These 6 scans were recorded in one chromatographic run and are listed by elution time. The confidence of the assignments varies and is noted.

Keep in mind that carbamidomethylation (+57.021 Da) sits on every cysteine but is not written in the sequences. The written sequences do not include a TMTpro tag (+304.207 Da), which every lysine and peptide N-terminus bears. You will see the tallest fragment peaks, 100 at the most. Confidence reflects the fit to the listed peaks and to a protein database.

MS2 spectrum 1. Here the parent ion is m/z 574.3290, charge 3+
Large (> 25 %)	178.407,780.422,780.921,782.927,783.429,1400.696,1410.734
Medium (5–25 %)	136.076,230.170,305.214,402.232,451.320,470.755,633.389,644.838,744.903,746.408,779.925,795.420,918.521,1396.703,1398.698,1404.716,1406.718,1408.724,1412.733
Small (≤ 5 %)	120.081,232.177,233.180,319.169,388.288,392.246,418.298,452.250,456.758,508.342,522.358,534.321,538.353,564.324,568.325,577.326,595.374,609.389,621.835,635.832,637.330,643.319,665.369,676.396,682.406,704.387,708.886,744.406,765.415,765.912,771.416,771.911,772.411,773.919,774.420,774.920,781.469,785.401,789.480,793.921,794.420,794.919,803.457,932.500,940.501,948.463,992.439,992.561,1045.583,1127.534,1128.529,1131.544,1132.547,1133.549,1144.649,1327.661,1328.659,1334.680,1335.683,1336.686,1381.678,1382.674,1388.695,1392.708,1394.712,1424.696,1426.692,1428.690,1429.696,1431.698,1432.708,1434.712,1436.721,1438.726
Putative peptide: SGQVLEVSGSK and a sodium ion in place of a proton (+21.982 Da), position not fixed by the fragments [0.40]
Peak annotations:
451.320: y1
538.353: y2
595.374: y3
682.406: y4
781.469: y5
932.500: y6
1045.583: y7
1144.649: y8
665.369: y10^2
392.246: b1
577.326: b3
676.396: b4
789.480: b5
940.501: b6
568.325: precursor-18^3
305.214: tag ion

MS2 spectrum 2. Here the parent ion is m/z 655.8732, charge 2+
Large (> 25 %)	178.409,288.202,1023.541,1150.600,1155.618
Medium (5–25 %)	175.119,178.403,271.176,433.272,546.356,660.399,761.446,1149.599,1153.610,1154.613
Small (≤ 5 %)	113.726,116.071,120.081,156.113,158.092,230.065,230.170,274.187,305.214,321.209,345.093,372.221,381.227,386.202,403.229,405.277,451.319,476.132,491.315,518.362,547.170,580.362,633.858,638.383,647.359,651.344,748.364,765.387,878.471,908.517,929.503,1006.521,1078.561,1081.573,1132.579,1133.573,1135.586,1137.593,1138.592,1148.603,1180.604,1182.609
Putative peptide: QINTFDLR [0.99]
Mods: only the fixed ones
Monoisotopic mass: 1309.7315 Da
Protein: Lysosome-associated membrane glycoprotein 2 (LAMP2, P13473)
Organism: Homo sapiens
Peak annotations:
175.119: y1
288.202: y2
403.229: y3
651.344: y5
765.387: y6
878.471: y7
433.272: b1
546.356: b2
660.399: b3
761.446: b4
908.517: b5
1023.541: b6
158.092: y1-17
271.176: y2-17
386.202: y3-17
748.364: y6-17
1006.521: b6-17
405.277: a1
518.362: a2
647.359: precursor-17^2
120.081: immonium F
305.214: tag ion

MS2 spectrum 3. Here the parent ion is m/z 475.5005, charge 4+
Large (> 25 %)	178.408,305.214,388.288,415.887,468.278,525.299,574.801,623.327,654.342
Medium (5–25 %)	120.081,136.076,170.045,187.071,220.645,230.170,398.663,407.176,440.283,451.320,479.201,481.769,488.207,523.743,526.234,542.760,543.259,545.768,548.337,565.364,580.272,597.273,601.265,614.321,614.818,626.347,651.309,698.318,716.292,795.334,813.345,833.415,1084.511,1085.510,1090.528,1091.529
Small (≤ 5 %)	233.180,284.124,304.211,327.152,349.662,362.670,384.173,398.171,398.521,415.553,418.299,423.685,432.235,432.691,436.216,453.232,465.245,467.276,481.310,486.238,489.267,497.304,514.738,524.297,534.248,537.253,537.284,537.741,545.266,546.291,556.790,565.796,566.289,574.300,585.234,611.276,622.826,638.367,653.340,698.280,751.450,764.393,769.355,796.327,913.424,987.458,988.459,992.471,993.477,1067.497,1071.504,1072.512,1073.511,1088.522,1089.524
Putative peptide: unknown

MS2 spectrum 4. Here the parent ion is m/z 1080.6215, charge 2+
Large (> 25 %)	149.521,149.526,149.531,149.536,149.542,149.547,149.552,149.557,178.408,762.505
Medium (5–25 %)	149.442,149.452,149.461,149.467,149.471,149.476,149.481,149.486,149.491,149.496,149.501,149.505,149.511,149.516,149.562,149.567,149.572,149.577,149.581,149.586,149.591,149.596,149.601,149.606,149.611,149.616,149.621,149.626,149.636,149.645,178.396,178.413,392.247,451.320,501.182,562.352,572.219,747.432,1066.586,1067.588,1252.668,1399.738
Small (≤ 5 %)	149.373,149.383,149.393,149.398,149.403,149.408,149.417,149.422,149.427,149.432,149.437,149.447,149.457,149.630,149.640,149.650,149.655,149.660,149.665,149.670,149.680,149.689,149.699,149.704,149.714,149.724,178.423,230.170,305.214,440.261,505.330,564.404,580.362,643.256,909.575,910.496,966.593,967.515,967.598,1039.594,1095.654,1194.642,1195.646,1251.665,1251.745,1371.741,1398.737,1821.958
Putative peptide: SLGGQYGVQGFPTIK [0.90]
Mods: only the fixed ones
Monoisotopic mass: 2159.2236 Da
Protein: Protein disulfide-isomerase A6 (PDIA6, Q15084)
Organism: Homo sapiens
Peak annotations:
451.320: y1
564.404: y2
762.505: y4
909.575: y5
966.593: y6
392.247: b1
505.330: b2
562.352: b3
747.432: b5
910.496: b6
967.515: b7
1066.586: b8
1194.642: b9
1251.665: b10
1398.737: b11
305.214: tag ion
967.598: y6+i
1195.646: b9+i

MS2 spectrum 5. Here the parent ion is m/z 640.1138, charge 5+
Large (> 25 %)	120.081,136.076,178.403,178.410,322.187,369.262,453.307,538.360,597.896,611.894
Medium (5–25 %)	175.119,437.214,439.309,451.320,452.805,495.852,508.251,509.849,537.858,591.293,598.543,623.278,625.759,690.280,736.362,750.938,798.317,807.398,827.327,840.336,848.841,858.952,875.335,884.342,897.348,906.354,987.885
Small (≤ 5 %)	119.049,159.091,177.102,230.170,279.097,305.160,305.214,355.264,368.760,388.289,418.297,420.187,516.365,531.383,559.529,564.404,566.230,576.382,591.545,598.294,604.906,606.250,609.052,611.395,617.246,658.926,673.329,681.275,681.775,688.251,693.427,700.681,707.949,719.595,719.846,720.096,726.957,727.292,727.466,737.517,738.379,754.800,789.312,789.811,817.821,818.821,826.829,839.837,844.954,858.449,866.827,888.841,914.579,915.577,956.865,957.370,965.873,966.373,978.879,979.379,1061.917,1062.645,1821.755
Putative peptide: KPALGFYDTSEENYQALDADFR, carrying a calcium ion in place of two protons (+37.947 Da) at an undetermined site [0.90]
Protein: Cell division cycle 5-like protein (CDC5L, Q99459)
Organism: Homo sapiens
Peak annotations:
175.119: y1
322.187: y2
437.214: y3
508.251: y4
623.278: y5
736.362: y6
807.398: y7
690.280: y11^2
754.800: y12^2
798.317: y13^2
848.841: y14^2
906.354: y15^2
987.885: y16^2
737.517: b1
369.262: b1^2
453.307: b3^2
509.849: b4^2
538.360: b5^2
611.894: b6^2
693.427: b7^2
750.938: b8^2
305.160: y2-17
420.187: y3-17
606.250: y5-17
681.275: y11-18^2
789.312: y13-18^2
789.811: y13-17^2
839.837: y14-18^2
840.336: y14-17^2
897.348: y15-18^2
978.879: y16-18^2
979.379: y16-17^2
279.097: internal-YD
120.081: immonium F
136.076: immonium Y
305.214: tag ion
681.775: y11-18^2+i

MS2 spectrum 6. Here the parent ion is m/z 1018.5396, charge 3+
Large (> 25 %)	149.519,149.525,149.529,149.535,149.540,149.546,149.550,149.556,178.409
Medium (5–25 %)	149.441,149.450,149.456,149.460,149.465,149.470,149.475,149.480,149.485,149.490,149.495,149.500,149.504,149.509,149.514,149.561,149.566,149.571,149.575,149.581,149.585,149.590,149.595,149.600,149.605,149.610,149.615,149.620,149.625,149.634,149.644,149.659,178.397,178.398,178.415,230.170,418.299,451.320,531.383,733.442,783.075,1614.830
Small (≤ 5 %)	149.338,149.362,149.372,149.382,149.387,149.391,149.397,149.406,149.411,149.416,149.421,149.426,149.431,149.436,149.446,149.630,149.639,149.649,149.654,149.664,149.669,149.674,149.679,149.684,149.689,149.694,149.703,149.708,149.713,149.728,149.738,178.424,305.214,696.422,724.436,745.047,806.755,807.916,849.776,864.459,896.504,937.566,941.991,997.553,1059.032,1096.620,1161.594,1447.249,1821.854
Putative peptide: LISDYTVTEIPDTINDLQGSTK + a sodium ion in place of a proton (+21.982 Da) (site open) [0.40]
Peak annotations:
451.320: y1
696.422: y4
937.566: y6
1614.830: y12
807.916: y12^2
864.459: y13^2
418.299: b1
531.383: b2
733.442: b4
896.504: b5
997.553: b6
1096.620: b7
305.214: tag ion

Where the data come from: The sample material stems from Homo sapiens. Protease: trypsin. Setup: Orbitrap Fusion Lumos, HCD.